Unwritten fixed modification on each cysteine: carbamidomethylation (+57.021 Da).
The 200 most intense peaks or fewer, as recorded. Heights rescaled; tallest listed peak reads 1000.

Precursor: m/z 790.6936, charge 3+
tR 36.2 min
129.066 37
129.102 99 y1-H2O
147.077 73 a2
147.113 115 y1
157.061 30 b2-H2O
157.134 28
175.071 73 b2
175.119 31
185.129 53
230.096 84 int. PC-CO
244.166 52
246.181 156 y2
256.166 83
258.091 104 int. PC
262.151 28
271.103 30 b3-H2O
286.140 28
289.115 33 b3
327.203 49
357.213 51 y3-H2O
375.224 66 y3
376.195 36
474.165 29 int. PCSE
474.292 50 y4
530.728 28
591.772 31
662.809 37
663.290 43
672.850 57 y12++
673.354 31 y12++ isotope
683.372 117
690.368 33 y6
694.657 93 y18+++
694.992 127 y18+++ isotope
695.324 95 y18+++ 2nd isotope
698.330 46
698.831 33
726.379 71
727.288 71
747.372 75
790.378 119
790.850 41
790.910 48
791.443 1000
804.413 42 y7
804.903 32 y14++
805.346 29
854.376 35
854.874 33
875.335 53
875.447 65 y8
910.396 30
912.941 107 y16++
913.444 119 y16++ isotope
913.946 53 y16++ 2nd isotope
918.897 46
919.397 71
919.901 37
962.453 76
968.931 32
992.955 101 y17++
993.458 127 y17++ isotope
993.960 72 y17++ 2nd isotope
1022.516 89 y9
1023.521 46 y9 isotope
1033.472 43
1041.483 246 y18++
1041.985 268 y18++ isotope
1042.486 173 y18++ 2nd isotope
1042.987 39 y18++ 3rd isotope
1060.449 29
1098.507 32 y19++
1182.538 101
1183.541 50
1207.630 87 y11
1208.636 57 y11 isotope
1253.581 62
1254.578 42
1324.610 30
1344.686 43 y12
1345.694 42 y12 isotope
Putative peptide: SSNPCSETYHGKFANSEVEVK (0.99)
PTMs: only the fixed ones
Calculated monoisotopic mass: 2369.0594 Da
Backbone bonds with an ion: 15 of 20
Protein: Carboxypeptidase A1 (CPA1, P15085)
Observed mass: 2369.059 Da
Order taken from the database: S6-E7, T8-Y9, G11-K12, S16-E17

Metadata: The material is from Homo sapiens. Fragmentation = HCD.